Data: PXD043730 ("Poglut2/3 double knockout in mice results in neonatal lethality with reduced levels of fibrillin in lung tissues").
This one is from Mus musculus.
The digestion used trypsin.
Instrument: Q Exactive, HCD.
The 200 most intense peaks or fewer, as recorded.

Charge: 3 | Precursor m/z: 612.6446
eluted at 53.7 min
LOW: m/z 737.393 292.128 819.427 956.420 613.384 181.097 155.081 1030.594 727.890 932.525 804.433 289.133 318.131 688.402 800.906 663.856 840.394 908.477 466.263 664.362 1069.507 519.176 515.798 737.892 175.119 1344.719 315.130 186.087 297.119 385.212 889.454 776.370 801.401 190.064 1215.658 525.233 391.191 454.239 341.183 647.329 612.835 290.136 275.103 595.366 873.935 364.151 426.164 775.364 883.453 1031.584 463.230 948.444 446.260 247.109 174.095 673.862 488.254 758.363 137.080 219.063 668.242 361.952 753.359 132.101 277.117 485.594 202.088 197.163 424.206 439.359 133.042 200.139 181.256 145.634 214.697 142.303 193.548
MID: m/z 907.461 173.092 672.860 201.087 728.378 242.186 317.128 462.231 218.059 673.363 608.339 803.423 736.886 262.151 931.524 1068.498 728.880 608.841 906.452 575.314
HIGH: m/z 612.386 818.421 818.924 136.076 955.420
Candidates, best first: {"AEYQEGQVKDLLAESR": "99%"}
Molecular formula: C78H126N22O29; Calculated monoisotopic mass: 1834.9061 Da; Backbone bonds with an ion: 13 of 15; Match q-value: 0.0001
Explained peaks: 136.076 is imm. Y, 137.080 is imm. Y isotope, 173.092 is a2, 174.095 is a2 isotope, 175.119 is y1, 186.087 is GQ internal, 201.087 is b2, 202.088 is b2 isotope, 262.151 is y2, 292.128 is YQ internal, 297.119 is QEG-H2O internal, 315.130 is QEG internal, 364.151 is b3, 391.191 is y3, 462.231 is y4, 463.230 is y4 isotope, 466.263 is y8^2+, 515.798 is y9^2+, 575.314 is y5, 608.339 is y11^2+, 608.841 is y11^2+ isotope, 663.856 is y12-H2O^2+, 664.362 is y12-H2O^2+ isotope, 672.860 is y12^2+, 673.363 is y12^2+ isotope, 673.862 is y12^2+ 2nd isotope, 688.402 is y6, 727.890 is y13-H2O^2+, 728.378 is y13-NH3^2+, 728.880 is y13-NH3^2+ isotope, 736.886 is y13^2+, 737.393 is y13^2+ isotope, 737.892 is y13^2+ 2nd isotope, 803.423 is y7, 804.433 is y7 isotope, 818.421 is y14^2+, 818.924 is y14^2+ isotope, 819.427 is y14^2+ 2nd isotope, 873.935 is y15-H2O^2+, 931.524 is y8, 932.525 is y8 isotope, 1030.594 is y9, 1215.658 is y11, 1344.719 is y12